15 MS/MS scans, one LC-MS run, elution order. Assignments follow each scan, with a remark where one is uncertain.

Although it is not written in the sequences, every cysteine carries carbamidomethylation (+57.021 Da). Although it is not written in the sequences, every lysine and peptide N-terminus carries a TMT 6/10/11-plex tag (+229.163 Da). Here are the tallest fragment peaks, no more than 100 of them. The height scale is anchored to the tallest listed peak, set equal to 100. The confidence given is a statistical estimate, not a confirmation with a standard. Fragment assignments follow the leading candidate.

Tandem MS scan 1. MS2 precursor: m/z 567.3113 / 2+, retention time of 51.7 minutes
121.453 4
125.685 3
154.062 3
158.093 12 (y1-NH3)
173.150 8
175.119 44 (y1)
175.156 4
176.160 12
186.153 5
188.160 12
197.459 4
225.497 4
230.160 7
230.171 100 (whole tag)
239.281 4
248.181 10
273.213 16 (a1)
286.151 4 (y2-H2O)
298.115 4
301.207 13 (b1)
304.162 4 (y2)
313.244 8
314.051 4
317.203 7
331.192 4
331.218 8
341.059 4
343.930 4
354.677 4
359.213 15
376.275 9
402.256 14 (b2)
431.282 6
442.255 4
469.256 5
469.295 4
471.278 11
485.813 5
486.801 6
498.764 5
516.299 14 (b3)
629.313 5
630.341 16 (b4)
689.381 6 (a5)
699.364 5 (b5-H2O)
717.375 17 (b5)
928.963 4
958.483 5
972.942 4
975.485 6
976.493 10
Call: ATNNSLER (probable, 95%)
Molecular formula: C43[13C]4H81N14[15N]O17

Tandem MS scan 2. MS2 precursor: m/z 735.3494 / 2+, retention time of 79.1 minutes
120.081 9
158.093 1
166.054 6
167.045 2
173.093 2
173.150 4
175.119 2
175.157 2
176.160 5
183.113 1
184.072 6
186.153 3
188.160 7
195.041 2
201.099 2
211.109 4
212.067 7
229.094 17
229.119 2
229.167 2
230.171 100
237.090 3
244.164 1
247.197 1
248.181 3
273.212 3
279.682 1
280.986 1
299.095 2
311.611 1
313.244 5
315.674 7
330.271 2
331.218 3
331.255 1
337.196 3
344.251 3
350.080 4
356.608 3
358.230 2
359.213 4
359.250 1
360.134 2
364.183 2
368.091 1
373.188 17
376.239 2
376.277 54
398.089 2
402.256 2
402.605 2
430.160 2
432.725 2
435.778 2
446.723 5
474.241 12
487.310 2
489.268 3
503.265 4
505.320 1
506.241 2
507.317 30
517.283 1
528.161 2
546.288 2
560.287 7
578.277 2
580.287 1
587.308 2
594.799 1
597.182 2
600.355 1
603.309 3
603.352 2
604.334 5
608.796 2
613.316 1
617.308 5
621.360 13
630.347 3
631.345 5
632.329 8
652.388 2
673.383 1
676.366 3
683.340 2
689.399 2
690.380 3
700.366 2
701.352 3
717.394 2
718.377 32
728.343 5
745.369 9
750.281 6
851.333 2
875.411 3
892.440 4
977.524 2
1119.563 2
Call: unassigned

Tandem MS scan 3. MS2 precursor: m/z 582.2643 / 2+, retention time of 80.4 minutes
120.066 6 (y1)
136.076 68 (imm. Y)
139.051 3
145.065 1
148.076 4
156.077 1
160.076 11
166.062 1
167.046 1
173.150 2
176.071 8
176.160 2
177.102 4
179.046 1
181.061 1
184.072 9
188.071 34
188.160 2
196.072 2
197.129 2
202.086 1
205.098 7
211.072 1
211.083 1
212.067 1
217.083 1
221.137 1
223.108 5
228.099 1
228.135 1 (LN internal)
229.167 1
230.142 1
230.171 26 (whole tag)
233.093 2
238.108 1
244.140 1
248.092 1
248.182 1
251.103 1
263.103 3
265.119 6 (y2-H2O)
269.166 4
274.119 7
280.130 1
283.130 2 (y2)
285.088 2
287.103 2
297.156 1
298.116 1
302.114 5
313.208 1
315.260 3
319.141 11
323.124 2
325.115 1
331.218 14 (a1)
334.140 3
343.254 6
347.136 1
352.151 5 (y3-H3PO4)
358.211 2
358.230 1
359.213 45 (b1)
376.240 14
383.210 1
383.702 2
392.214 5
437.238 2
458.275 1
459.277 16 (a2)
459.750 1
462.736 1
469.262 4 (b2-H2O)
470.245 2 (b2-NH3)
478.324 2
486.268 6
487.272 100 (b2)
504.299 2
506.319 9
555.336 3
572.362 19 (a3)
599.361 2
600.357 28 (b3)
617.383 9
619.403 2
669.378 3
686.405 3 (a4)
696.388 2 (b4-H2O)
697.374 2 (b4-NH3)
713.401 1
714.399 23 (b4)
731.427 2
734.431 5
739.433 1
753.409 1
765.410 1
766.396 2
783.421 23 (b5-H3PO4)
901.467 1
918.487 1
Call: EQLNS[+79.9663]YT (probable, 95%)
Molecular formula: C44[13C]4H76N10[15N]O20P

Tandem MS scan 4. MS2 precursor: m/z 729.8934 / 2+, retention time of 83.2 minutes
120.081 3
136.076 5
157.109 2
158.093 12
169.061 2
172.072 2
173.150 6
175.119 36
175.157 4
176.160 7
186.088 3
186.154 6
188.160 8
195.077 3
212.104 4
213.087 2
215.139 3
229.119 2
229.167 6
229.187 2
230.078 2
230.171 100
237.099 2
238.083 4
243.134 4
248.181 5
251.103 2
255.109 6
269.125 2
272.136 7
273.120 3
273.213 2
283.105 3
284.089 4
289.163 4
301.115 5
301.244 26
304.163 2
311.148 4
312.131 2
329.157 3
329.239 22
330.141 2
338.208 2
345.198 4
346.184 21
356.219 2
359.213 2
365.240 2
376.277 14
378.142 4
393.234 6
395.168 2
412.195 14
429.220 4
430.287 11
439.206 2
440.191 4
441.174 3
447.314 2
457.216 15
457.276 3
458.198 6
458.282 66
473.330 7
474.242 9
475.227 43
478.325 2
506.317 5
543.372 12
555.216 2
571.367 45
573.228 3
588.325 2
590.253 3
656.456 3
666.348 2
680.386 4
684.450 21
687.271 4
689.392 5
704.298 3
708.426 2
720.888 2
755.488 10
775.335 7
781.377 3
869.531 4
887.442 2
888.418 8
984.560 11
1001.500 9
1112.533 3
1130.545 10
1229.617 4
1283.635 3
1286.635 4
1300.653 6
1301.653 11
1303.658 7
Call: no reliable match

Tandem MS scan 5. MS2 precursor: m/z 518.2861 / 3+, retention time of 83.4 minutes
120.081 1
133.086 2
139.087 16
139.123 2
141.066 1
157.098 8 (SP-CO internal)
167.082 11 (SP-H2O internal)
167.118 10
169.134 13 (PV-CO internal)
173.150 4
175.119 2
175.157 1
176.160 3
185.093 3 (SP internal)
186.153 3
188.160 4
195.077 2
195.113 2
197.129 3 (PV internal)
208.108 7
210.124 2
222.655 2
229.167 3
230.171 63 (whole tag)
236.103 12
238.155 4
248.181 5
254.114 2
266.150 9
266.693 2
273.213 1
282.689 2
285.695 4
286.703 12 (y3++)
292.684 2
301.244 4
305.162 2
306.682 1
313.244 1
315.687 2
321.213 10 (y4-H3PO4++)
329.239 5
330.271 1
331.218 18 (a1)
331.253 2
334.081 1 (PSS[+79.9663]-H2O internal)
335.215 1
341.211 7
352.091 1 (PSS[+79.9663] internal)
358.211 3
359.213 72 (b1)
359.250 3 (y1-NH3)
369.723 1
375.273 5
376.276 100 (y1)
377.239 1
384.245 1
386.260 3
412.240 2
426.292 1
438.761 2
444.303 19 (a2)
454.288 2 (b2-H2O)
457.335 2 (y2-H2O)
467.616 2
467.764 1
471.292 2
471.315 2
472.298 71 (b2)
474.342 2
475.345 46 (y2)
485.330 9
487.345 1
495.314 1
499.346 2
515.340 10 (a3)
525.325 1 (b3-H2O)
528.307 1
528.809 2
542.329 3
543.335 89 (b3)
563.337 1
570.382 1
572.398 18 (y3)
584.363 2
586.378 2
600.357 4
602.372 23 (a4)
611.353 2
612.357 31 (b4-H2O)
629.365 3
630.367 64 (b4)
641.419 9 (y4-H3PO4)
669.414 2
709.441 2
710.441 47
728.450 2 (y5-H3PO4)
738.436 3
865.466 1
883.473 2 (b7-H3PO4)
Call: EIASPSS[+79.9663]PVK (secure, 98%)
Molecular formula: C60[13C]8H116N13[15N]2O23P

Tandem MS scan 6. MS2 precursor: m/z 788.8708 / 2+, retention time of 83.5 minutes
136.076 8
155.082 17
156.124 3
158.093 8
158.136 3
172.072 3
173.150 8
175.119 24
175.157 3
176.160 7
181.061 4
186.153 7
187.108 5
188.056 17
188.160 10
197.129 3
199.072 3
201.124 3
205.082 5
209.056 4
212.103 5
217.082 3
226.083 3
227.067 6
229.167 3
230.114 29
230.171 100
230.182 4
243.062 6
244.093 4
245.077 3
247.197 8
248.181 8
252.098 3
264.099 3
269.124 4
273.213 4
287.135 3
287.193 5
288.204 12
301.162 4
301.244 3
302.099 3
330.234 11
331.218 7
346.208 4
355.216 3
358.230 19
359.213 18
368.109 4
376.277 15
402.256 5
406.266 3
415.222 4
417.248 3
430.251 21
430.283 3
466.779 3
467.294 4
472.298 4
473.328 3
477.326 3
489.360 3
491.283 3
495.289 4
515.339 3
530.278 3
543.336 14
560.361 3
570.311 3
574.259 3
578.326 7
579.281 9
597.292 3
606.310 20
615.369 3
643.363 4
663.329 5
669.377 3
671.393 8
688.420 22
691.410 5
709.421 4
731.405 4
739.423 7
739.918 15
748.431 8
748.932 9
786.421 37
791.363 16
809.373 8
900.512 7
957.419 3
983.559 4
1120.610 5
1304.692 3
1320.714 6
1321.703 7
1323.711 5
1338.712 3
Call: unidentified

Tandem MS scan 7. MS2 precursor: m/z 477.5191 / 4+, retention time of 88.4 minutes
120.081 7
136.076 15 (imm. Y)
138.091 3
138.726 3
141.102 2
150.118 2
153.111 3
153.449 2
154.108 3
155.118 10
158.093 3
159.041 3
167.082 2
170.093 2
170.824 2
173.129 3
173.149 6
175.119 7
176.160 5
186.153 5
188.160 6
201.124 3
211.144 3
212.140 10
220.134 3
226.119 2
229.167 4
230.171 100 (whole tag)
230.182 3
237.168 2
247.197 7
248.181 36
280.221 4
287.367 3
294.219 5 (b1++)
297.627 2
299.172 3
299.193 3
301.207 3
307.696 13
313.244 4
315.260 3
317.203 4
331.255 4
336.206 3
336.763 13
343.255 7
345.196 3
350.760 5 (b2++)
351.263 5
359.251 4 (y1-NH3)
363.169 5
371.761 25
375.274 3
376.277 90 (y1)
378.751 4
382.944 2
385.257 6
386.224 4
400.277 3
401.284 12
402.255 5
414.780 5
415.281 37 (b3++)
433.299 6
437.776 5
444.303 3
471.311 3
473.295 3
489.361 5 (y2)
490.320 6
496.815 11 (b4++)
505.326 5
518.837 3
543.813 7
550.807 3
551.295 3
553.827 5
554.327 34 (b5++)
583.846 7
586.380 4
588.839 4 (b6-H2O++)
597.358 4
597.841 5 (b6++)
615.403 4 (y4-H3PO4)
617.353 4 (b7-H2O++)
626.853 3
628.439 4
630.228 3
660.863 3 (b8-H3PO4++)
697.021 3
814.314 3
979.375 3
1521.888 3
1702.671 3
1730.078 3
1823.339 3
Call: KLEYDSGS[+79.9663]LK (uncertain, 50%); alternatively KLEYDS[+79.9663]GSLK (uncertain, 50%)
Localization is not certain.

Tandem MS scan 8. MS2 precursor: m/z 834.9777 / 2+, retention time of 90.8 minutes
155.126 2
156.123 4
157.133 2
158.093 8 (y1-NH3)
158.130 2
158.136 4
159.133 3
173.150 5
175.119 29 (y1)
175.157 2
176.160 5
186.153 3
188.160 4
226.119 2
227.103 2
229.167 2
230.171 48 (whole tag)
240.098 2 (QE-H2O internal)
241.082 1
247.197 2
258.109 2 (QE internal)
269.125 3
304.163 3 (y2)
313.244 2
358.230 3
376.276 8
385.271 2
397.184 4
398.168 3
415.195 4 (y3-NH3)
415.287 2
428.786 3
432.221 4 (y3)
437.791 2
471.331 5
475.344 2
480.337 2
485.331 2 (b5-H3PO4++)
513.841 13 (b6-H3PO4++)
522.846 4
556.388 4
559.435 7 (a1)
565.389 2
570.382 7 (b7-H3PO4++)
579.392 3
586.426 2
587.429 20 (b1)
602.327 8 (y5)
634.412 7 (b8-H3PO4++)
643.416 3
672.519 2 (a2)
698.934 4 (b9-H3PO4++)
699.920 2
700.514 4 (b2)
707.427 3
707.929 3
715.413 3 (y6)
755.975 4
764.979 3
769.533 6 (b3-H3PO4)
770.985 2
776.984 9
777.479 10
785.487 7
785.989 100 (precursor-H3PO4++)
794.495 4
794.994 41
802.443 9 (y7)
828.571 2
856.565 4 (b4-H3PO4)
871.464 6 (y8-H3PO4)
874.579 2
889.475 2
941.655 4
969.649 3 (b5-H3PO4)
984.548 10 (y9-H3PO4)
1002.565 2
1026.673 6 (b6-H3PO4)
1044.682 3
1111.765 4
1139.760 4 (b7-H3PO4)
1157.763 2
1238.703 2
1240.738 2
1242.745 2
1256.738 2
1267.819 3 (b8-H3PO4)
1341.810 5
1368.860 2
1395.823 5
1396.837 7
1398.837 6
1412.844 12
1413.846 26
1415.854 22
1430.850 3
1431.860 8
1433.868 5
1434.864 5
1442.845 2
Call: KLS[+79.9663]SIGIQER (secure, 99%)
Molecular formula: C64[13C]8H128N17[15N]2O23P

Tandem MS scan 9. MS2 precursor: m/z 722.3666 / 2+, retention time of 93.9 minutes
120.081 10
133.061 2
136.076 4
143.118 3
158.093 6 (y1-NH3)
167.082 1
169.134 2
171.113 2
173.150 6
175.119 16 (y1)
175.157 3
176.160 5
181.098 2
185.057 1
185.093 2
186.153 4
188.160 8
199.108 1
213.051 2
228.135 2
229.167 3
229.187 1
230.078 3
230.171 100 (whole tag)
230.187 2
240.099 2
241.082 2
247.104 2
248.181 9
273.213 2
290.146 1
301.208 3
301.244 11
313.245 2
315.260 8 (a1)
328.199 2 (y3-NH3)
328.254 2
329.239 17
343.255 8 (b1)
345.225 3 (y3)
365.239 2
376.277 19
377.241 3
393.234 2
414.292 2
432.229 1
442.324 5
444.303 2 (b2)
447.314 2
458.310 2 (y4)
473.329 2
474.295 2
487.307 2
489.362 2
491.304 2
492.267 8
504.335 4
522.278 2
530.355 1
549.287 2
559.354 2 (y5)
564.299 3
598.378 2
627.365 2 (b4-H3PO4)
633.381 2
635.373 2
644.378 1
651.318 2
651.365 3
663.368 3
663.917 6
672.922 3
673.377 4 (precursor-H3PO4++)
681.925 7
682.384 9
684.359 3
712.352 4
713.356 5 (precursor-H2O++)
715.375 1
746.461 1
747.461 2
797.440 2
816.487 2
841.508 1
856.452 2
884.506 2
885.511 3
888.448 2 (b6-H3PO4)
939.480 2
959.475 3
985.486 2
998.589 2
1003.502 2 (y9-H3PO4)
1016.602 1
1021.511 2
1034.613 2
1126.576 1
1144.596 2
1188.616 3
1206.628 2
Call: ITS[+79.9663]NCTIGLR (probable, 85%)
Molecular formula: C54[13C]4H104N16[15N]O21PS

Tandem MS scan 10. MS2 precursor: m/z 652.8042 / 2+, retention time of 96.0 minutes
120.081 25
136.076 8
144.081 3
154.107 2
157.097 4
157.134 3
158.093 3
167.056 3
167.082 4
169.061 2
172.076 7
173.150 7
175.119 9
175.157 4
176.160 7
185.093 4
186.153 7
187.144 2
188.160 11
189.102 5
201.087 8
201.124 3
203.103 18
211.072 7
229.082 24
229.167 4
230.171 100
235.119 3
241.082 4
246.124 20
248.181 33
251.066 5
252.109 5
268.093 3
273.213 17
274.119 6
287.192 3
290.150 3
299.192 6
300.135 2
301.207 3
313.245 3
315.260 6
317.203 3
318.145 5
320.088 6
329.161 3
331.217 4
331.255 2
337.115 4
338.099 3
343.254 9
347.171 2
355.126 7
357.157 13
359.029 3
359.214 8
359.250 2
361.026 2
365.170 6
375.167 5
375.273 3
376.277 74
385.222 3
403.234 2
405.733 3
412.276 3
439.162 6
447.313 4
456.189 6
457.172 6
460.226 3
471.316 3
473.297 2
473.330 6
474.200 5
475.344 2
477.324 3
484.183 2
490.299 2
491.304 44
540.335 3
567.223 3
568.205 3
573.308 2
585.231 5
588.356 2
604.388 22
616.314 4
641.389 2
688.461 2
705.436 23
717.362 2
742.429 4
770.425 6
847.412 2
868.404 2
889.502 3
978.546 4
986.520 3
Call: not identified

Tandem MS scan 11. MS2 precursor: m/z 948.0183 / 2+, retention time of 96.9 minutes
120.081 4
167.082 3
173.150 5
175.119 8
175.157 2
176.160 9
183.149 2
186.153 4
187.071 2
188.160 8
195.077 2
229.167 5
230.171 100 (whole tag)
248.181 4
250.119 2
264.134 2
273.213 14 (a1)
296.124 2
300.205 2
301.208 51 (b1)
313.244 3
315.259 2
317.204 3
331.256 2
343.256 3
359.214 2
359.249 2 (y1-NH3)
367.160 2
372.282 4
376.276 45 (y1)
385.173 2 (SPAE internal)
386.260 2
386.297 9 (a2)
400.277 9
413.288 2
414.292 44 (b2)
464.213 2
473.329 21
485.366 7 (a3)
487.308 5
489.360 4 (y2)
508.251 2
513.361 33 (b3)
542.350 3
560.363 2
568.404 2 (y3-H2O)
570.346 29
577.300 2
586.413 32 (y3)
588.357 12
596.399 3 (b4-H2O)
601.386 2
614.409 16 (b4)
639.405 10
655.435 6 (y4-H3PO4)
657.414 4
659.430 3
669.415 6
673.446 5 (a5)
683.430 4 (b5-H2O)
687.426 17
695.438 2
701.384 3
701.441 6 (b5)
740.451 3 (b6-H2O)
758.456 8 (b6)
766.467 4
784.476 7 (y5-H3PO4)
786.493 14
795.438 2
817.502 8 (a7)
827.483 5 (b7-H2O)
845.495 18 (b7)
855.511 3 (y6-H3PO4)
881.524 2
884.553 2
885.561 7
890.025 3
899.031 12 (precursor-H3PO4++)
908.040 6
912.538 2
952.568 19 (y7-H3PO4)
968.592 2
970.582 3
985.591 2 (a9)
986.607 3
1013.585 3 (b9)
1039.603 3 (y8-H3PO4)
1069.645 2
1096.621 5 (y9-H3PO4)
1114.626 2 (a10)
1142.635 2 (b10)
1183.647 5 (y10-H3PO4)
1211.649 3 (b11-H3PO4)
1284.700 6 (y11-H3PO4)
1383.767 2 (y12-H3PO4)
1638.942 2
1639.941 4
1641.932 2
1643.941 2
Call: ALVTSGSPAES[+79.9663]PLK (secure, 99%)
Molecular formula: C75[13C]8H142N17[15N]2O28P

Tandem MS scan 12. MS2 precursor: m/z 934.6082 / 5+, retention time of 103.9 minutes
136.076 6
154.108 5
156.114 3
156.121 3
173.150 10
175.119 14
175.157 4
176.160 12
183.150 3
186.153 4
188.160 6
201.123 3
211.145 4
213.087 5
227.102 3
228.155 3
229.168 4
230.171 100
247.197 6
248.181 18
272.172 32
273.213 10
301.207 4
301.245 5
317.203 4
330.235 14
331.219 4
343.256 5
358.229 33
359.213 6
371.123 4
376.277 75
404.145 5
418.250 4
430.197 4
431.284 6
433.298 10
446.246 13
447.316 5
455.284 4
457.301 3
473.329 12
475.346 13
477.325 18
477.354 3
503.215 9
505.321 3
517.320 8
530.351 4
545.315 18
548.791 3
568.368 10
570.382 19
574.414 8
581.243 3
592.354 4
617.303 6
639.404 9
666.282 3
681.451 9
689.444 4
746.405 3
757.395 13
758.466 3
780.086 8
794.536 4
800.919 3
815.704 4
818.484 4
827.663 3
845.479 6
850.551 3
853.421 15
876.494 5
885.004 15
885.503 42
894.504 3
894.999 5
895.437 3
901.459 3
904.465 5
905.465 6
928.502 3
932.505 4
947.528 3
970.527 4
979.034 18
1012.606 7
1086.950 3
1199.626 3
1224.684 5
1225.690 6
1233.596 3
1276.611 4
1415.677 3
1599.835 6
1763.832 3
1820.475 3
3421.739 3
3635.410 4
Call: unidentified

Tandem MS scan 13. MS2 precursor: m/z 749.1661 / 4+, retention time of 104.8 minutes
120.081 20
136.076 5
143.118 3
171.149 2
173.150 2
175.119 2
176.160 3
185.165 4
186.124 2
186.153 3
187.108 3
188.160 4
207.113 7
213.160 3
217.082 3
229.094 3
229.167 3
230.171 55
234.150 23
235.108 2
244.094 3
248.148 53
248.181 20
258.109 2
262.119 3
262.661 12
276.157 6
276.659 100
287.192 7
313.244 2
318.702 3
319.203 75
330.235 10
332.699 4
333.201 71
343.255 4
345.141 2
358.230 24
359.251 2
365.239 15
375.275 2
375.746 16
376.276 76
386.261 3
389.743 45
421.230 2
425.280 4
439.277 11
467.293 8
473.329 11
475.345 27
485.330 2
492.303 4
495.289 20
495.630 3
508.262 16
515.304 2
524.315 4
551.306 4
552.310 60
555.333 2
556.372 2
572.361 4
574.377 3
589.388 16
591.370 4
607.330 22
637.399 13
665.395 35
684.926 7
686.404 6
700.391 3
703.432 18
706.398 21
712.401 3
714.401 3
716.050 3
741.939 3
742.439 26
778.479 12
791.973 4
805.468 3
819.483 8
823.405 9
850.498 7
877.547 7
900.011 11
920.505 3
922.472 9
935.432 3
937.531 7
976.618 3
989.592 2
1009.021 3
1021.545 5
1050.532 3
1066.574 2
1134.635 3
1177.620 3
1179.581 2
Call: unassigned

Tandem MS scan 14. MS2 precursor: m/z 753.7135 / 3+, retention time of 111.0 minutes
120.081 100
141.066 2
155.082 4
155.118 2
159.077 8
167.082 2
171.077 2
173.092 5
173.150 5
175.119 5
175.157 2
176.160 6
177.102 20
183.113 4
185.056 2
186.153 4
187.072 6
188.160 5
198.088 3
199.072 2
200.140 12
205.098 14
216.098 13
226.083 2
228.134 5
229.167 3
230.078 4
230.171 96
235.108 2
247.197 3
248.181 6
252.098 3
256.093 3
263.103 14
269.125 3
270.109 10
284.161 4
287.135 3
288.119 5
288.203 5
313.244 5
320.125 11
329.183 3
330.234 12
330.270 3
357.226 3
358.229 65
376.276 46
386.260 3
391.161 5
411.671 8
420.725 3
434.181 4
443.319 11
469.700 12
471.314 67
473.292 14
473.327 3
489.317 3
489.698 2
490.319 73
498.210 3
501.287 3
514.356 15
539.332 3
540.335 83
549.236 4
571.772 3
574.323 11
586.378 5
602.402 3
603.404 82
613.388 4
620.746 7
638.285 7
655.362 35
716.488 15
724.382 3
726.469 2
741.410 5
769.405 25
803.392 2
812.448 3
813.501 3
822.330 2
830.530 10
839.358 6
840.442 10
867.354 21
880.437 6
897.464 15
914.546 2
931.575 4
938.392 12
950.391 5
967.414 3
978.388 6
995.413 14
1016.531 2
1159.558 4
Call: unassigned

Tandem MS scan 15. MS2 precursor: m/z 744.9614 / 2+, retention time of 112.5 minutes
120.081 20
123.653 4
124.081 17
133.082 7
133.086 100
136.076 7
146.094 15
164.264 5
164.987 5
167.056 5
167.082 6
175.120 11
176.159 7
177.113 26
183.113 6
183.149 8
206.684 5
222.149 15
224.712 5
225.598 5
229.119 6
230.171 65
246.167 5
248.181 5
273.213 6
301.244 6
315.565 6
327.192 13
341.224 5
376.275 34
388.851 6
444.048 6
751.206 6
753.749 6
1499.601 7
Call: no reliable match

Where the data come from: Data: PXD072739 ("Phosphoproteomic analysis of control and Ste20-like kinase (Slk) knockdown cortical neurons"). The analysed material came from Mus musculus. Digestion: trypsin. MS instrument: Q Exactive | fragmentation: HCD.